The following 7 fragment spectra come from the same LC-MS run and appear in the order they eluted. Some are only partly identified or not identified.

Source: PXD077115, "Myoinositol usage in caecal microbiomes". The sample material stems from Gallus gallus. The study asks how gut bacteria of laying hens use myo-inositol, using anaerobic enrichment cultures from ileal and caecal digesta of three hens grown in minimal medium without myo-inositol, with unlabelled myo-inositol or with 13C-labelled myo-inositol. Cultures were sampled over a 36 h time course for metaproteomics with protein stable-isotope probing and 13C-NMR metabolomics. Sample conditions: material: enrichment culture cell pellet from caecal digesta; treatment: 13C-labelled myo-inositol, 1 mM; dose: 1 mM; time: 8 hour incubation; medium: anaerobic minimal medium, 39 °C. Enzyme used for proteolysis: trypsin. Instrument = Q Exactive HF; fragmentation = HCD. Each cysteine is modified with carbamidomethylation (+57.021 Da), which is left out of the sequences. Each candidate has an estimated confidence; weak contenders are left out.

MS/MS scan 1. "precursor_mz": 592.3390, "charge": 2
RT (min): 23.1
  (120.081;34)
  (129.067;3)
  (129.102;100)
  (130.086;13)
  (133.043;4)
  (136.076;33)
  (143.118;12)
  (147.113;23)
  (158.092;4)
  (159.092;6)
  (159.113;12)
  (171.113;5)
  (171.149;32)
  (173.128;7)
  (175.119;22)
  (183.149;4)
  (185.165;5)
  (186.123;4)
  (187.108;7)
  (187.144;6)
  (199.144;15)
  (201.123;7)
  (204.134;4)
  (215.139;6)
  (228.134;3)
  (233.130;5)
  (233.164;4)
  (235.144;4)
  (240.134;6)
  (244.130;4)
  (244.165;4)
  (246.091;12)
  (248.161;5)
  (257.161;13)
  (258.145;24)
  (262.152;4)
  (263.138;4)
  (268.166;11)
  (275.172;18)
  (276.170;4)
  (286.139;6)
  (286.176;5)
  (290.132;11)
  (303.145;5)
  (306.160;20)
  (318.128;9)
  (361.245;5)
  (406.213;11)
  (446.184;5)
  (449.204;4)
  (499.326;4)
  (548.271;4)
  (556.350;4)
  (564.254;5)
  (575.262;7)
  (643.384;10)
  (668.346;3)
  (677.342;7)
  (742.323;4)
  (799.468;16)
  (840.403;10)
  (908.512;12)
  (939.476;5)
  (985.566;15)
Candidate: no confident match

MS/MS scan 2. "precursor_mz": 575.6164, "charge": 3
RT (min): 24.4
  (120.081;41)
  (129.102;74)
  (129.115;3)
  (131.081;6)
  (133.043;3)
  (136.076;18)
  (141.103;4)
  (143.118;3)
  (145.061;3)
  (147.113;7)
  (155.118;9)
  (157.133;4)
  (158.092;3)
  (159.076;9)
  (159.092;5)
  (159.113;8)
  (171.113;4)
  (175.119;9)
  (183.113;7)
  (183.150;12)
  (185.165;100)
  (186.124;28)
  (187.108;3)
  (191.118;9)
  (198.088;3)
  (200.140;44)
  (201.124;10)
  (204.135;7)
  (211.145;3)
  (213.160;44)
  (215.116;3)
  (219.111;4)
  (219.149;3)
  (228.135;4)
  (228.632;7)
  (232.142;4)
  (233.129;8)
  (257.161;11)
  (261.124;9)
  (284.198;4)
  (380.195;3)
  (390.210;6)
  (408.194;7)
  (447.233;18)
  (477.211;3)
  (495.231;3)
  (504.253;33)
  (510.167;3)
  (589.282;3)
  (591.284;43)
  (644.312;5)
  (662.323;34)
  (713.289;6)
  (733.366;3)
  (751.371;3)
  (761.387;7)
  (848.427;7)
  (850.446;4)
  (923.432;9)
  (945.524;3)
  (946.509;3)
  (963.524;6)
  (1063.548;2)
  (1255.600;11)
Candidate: no peptide assigned
Seems to contain ions of: VLAGKPYFSVASGGGTGR/3 at m/z 575.31, with y(1) 175.119, b(2) 213.160, y(2) 232.142, b(3) 284.198, y(4) 390.210, y(5) 447.233, y(6) 504.253, y(7) 591.284, y(8) 662.323, y(9) 761.387, y(10) 848.427, b(9) 963.524, y(13) 1255.600

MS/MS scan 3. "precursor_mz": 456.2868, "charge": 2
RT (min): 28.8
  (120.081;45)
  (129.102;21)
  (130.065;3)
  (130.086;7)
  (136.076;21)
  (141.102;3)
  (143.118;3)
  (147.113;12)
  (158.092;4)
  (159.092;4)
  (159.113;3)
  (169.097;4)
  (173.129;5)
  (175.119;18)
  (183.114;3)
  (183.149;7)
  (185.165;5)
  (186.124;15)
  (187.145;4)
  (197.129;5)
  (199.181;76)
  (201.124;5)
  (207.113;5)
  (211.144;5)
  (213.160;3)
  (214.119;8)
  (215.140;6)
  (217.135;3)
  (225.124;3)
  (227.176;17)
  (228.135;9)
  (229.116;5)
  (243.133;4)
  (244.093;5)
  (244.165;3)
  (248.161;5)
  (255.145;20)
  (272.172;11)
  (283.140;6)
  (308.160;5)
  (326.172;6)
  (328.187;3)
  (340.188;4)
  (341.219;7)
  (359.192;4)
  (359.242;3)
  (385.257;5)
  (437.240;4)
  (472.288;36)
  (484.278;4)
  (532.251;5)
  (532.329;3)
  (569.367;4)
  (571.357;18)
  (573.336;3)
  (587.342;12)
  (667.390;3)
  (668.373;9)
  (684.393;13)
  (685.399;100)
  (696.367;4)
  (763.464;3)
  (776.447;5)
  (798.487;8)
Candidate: ILNVLSPR
Reliability: 90%
Modified residues: none
Formula: C41H74N12O11
Share of listed intensity explained: 57%
Fragment matches:
  (120.081;45) <none>
  (129.102;21) <none>
  (130.065;3) <none>
  (130.086;7) <none>
  (136.076;21) <none>
  (141.102;3) <none>
  (143.118;3) <none>
  (147.113;12) <none>
  (158.092;4) <y(1)-NH3>
  (159.092;4) <none>
  (159.113;3) <none>
  (169.097;4) <none>
  (173.129;5) <int(LS-CO)>
  (175.119;18) <y(1)>
  (183.114;3) <int(LS-H2O)>
  (183.149;7) <none>
  (185.165;5) <int(VL-CO)>
  (186.124;15) <int(NV-CO)>
  (187.145;4) <none>
  (197.129;5) <none>
  (199.181;76) <a(2)>
  (201.124;5) <int(LS)>
  (207.113;5) <none>
  (211.144;5) <none>
  (213.160;3) <int(VL)>
  (214.119;8) <int(NV)>
  (215.140;6) <none>
  (217.135;3) <none>
  (225.124;3) <none>
  (227.176;17) <b(2)>
  (228.135;9) <y(4)-NH3^2>
  (229.116;5) <none>
  (243.133;4) <none>
  (244.093;5) <none>
  (244.165;3) <none>
  (248.161;5) <none>
  (255.145;20) <y(2)-NH3>
  (272.172;11) <y(2)>
  (283.140;6) <none>
  (308.160;5) <none>
  (326.172;6) <none>
  (328.187;3) <none>
  (340.188;4) <none>
  (341.219;7) <b(3)>
  (359.192;4) <none>
  (359.242;3) <none>
  (385.257;5) <none>
  (437.240;4) <none>
  (472.288;36) <y(4)>
  (484.278;4) <none>
  (532.251;5) <none>
  (532.329;3) <none>
  (569.367;4) <none>
  (571.357;18) <y(5)>
  (573.336;3) <none>
  (587.342;12) <none>
  (667.390;3) <y(6)-H2O>
  (668.373;9) <y(6)-NH3>
  (684.393;13) <none>
  (685.399;100) <y(6)>
  (696.367;4) <none>
  (763.464;3) <none>
  (776.447;5) <none>
  (798.487;8) <y(7)>

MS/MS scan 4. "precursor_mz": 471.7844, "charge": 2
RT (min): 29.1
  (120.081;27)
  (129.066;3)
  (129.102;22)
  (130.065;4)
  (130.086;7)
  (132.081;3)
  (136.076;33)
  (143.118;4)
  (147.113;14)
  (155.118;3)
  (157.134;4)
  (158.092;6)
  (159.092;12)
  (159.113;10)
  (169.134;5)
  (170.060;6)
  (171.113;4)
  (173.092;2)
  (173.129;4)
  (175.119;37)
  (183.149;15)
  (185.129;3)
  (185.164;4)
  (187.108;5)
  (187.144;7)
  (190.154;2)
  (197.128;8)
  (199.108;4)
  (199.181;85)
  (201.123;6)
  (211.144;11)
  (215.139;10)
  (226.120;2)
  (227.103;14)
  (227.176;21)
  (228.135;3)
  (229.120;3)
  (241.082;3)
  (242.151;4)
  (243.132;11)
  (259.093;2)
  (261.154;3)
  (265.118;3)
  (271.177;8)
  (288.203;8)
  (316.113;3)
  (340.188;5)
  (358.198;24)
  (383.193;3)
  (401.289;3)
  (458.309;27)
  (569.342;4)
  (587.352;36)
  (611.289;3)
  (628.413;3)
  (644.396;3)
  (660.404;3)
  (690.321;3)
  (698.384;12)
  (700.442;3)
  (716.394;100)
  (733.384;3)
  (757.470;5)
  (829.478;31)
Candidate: LLEEGLLR
Reliability: 99%
Modified residues: none
Formula: C42H75N11O13
Share of listed intensity explained: 57%
Protein: Pyridoxal-dependent decarboxylase domain-containing protein 1 (PDXDC1, A0A1D5PXN7)
Fragment matches:
  (120.081;27) <none>
  (129.066;3) <none>
  (129.102;22) <none>
  (130.065;4) <none>
  (130.086;7) <none>
  (132.081;3) <none>
  (136.076;33) <none>
  (143.118;4) <int(GL-CO)>
  (147.113;14) <none>
  (155.118;3) <none>
  (157.134;4) <none>
  (158.092;6) <y(1)-NH3>
  (159.092;12) <none>
  (159.113;10) <none>
  (169.134;5) <none>
  (170.060;6) <none>
  (171.113;4) <int(GL)>
  (173.092;2) <none>
  (173.129;4) <none>
  (175.119;37) <y(1)>
  (183.149;15) <none>
  (185.129;3) <none>
  (185.164;4) <none>
  (187.108;5) <none>
  (187.144;7) <none>
  (190.154;2) <none>
  (197.128;8) <none>
  (199.108;4) <none>
  (199.181;85) <a(2)>
  (201.123;6) <none>
  (211.144;11) <none>
  (215.139;10) <int(LE-CO)>
  (226.120;2) <none>
  (227.103;14) <none>
  (227.176;21) <b(2)>
  (228.135;3) <none>
  (229.120;3) <none>
  (241.082;3) <int(EE-H2O)>
  (242.151;4) <none>
  (243.132;11) <int(LE)>
  (259.093;2) <int(EE)>
  (261.154;3) <none>
  (265.118;3) <none>
  (271.177;8) <y(2)-NH3>
  (288.203;8) <y(2)>
  (316.113;3) <int(EEG)>
  (340.188;5) <none>
  (358.198;24) <none>
  (383.193;3) <none>
  (401.289;3) <y(3)>
  (458.309;27) <y(4)>
  (569.342;4) <y(5)-H2O>
  (587.352;36) <y(5)>
  (611.289;3) <none>
  (628.413;3) <none>
  (644.396;3) <none>
  (660.404;3) <none>
  (690.321;3) <none>
  (698.384;12) <y(6)-H2O>
  (700.442;3) <none>
  (716.394;100) <y(6)>
  (733.384;3) <none>
  (757.470;5) <none>
  (829.478;31) <y(7)>

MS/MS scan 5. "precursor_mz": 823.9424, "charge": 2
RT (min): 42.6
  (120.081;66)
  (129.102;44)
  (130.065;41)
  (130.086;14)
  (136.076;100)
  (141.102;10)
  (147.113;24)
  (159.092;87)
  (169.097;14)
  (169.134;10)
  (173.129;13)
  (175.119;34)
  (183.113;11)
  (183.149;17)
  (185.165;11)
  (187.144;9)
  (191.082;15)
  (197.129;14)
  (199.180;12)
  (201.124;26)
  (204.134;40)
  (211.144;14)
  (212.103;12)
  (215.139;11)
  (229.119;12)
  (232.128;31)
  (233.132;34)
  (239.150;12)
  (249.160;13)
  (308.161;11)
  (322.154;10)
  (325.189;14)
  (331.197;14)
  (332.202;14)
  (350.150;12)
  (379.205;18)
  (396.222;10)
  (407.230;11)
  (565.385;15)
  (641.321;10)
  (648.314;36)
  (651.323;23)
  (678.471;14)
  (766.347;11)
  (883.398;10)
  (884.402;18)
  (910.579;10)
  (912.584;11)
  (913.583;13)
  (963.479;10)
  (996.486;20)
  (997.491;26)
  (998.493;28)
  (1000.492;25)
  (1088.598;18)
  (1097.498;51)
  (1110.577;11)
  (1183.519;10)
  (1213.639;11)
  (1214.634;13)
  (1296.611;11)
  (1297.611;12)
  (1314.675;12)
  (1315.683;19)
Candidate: unassigned

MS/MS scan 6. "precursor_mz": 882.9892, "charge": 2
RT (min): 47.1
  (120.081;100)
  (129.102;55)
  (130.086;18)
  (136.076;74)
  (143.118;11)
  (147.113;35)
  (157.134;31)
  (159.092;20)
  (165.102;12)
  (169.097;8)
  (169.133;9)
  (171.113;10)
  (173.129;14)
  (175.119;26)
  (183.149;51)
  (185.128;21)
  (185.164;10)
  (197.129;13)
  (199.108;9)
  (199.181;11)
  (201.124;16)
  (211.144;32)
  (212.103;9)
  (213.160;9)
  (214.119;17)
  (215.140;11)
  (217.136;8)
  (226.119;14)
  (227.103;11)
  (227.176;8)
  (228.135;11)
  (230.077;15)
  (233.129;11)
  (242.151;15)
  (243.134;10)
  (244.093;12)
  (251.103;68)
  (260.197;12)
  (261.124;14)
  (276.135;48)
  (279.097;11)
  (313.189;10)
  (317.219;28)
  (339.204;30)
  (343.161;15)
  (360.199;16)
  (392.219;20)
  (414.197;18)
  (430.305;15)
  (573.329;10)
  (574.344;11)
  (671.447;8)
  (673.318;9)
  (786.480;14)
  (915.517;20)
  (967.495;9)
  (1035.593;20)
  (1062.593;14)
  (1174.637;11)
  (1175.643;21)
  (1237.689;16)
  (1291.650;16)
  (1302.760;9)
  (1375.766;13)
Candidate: unidentified
Seems to contain ions of: DYPLQIGSHSFIDNFEDQLIGLK/3 at m/z 883.78, with y(1) 147.113, y(2) 260.197, b(2) 279.097, y(3) 317.219, y(4) 430.305, y(6) 671.447, y(8) 915.517, y(11) 1291.650

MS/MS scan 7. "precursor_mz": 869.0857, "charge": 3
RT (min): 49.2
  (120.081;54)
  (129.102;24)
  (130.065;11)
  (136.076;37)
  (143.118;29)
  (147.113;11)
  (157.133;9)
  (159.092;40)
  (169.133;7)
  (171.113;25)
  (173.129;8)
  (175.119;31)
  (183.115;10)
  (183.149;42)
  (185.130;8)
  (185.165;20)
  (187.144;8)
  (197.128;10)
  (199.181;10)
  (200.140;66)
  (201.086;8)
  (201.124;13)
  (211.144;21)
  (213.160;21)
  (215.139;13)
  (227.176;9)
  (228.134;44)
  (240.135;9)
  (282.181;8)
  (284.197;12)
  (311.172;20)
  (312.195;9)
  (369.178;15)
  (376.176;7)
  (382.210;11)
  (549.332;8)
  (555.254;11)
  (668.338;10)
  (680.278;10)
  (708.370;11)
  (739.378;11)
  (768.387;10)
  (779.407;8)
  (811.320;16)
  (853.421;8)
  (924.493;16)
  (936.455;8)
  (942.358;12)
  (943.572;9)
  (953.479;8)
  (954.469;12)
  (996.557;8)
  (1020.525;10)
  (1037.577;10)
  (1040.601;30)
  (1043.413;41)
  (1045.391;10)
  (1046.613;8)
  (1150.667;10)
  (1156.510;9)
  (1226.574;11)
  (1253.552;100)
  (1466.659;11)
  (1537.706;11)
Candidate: unknown